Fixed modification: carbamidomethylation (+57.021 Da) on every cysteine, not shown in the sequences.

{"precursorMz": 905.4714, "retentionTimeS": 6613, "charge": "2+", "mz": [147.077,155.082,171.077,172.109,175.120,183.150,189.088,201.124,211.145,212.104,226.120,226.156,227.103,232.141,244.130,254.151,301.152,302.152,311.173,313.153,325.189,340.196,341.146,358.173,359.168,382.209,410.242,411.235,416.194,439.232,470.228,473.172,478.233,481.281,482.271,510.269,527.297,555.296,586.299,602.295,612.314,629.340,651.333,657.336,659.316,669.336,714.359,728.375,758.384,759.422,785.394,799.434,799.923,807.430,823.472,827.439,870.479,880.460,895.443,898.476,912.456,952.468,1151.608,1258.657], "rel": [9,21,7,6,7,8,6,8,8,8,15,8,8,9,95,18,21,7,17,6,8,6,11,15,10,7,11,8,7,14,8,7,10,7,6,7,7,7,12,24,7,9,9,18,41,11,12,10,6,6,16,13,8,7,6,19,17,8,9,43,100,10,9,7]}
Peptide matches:
#1 APGVGGAFAGIPGVGPFGGPQ, probability 99%
Mods: none; Calculated monoisotopic mass: 1808.9210 Da; Error: +4.0 ppm; Share of listed intensity explained: 70%; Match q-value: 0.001; Protein: Elastin (ELN, P15502); Residues: 179-199; Species: Homo sapiens; Order taken from the database: A1-G3, P12-G13, P16-F17
Explained peaks:
- 912.46: y10
- 244.13: y2
- 898.48: b11
- 659.32: y7
- 602.30: y6
- 301.15: y3
- 155.08: internal PG
- 657.34: b8
- 254.15: internal PGV
- 311.17: internal PGVG
- 870.48: a11
- 785.39: b10
- 358.17: y4
- 226.12: b3
- 439.23: b6
- 341.15: y4-NH3
- 728.38: b9
- 895.44: y10-NH3
- 629.34: a8
- 147.08: y1
- 227.10: y2-NH3
- 183.15: internal IP-CO
- 211.15: internal IP
- 411.24: a6
- 325.19: b4
- 212.10: internal GGP
- 880.46: b11-H2O
- 510.27: b7
- 302.15: internal GPF
- 555.30: internal PGVGPF
- 382.21: b5
- 758.38: y8
- 482.27: a7

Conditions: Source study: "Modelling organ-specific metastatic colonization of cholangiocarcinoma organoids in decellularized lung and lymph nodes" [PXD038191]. Sample origin: Homo sapiens. Digested with trypsin. Mass spectrometer: Orbitrap Fusion Lumos. Fragmentation method: HCD.